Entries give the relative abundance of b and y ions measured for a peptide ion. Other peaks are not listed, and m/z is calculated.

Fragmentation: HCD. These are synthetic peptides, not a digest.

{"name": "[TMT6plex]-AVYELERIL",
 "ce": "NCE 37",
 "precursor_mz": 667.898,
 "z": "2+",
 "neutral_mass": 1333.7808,
 "mass": [301.207, 400.276, 401.287, 530.330, 545.808, 563.339, 602.350, 643.414, 692.382, 772.456, 805.466, 934.508, 935.520, 1034.588],
 "rel_int": [39, 37, 28, 13, 87, 29, 9, 36, 100, 9, 53, 40, 60, 43],
 "ion": ["b1+", "b2+", "y3+", "y4+", "b7++", "b3+", "b8++", "y5+", "b4+", "y6+", "b5+", "b6+", "y7+", "y8+"]}

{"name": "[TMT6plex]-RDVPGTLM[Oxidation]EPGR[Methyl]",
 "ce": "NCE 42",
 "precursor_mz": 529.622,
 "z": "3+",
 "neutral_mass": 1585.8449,
 "mass": [172.108, 189.135, 193.639, 246.156, 251.153, 300.687, 343.209, 349.213, 377.724, 386.271, 428.248, 472.251, 484.790, 501.298, 558.308, 600.367, 619.287, 754.441, 855.489, 968.573],
 "rel_int": [31, 33, 6, 5, 94, 13, 100, 7, 13, 2, 23, 19, 21, 17, 2, 7, 7, 6, 10, 3],
 "ion": ["y3++", "y1+", "b1++", "y2+", "b2++", "b3++", "y3+", "b4++", "b5++", "b1+", "b6++", "y4+", "b7++", "b2+", "b8++", "b3+", "y5+", "b5+", "b6+", "b7+"]}

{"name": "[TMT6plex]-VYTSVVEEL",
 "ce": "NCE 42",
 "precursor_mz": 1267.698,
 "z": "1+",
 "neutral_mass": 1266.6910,
 "mass": [132.102, 329.239, 492.302, 593.350, 680.382, 779.450, 878.518],
 "rel_int": [1, 100, 57, 46, 46, 9, 2],
 "ion": ["y1+", "b1+", "b2+", "b3+", "b4+", "b5+", "b6+"]}

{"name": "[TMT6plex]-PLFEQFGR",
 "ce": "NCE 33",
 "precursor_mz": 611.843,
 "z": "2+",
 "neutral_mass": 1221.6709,
 "mass": [175.119, 232.140, 327.223, 379.209, 440.307, 507.267, 587.375, 636.310, 716.418, 783.378, 844.477, 896.462, 991.545, 1048.567],
 "rel_int": [82, 18, 6, 18, 67, 92, 69, 23, 100, 42, 81, 23, 28, 37],
 "ion": ["y1+", "y2+", "b1+", "y3+", "b2+", "y4+", "b3+", "y5+", "b4+", "y6+", "b5+", "y7+", "b6+", "b7+"]}

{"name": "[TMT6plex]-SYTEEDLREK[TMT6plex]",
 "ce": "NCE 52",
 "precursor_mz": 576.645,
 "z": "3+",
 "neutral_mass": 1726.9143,
 "mass": [253.163, 317.202, 331.213, 376.276, 387.755, 445.269, 480.266, 505.318, 581.313, 710.356, 774.503, 839.398, 954.425, 1067.509],
 "rel_int": [74, 100, 4, 64, 56, 2, 65, 80, 48, 41, 8, 12, 29, 2],
 "ion": ["y2++", "b1+", "y3++", "y1+", "y4++", "y5++", "b2+", "y2+", "b3+", "b4+", "y4+", "b5+", "b6+", "b7+"]}

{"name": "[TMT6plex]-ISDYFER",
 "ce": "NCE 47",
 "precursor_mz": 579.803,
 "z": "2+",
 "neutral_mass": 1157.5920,
 "mass": [175.119, 304.162, 343.254, 430.286, 451.230, 545.313, 614.293, 708.377, 729.320, 816.352, 855.445],
 "rel_int": [73, 7, 15, 9, 5, 100, 32, 13, 1, 4, 1],
 "ion": ["y1+", "y2+", "b1+", "b2+", "y3+", "b3+", "y4+", "b4+", "y5+", "y6+", "b5+"]}

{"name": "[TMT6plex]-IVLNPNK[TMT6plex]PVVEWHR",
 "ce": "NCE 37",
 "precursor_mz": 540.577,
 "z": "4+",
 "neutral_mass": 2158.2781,
 "mass": [175.119, 312.178, 343.254, 363.688, 442.323, 461.748, 497.619, 498.257, 555.407, 619.405, 627.300, 640.377, 669.450, 697.399, 717.466, 726.368, 745.925, 766.502, 802.947, 825.437, 880.545, 922.489],
 "rel_int": [25, 6, 44, 2, 100, 14, 3, 23, 78, 31, 24, 31, 64, 16, 2, 45, 46, 2, 3, 17, 3, 78],
 "ion": ["y1+", "y2+", "b1+", "y5++", "b2+", "y7++", "y10+++", "y3+", "b3+", "b7++", "y4+", "y8++", "b4+", "y9++", "b9++", "y5+", "y10++", "b5+", "y11++", "y6+", "b6+", "y7+"]}

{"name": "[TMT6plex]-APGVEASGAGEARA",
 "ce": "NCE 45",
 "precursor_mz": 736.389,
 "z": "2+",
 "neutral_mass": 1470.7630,
 "mass": [246.156, 301.207, 317.193, 446.236, 455.282, 503.257, 554.350, 631.316, 683.393, 718.348, 754.430, 789.385, 841.462, 898.483, 918.428, 1017.496, 1074.517, 1155.584, 1171.570],
 "rel_int": [40, 100, 61, 4, 26, 4, 25, 11, 30, 30, 5, 32, 8, 10, 13, 5, 11, 6, 41],
 "ion": ["y2+", "b1+", "y3+", "y4+", "b3+", "y5+", "b4+", "y7+", "b5+", "y8+", "b6+", "y9+", "b7+", "b8+", "y10+", "y11+", "y12+", "b11+", "y13+"]}